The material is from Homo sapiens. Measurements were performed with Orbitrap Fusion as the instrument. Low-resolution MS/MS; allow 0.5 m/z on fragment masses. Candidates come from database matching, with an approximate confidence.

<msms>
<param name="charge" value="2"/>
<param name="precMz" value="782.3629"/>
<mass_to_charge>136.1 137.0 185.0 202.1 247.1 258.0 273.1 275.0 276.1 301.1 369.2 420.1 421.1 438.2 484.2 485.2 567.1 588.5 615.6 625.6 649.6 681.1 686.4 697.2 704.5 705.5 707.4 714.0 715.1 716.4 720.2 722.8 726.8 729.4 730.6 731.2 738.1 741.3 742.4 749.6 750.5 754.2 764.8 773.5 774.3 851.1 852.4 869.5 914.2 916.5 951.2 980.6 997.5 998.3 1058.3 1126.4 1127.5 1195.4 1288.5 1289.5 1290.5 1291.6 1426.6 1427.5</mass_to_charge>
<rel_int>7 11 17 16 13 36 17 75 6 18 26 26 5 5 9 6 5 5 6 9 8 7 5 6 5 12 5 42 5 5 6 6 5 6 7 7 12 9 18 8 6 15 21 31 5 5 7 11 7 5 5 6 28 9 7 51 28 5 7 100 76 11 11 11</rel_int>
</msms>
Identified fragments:
y1	185.0
y3	369.2
y4	484.2
y6	741.3
y7	869.5
y8	997.5
y9	1126.4
y10	1289.5
y11	1426.6
y11 2+	714.0
b2	275.0
b3	438.2
b4	567.1
b7	951.2
b9	1195.4
y7-NH3	852.4
b3-H2O	420.1
a2	247.1
precursor-H2O 2+	773.5
Imm-Y	136.1
y8 isotope	998.3
y9 isotope	1127.5
y10 isotope	1290.5
y11 isotope	1427.5
Proposed peptide: HHYEQQQEDLAR[+10.0083]
How sure: 99%
Calculated mass: 1562.7101 Da | Share of listed intensity explained: 63% | Bonds covered: 10 of 11 | Precursor neutral mass: 1562.711 Da | Residues the ladder does not order: L10-A11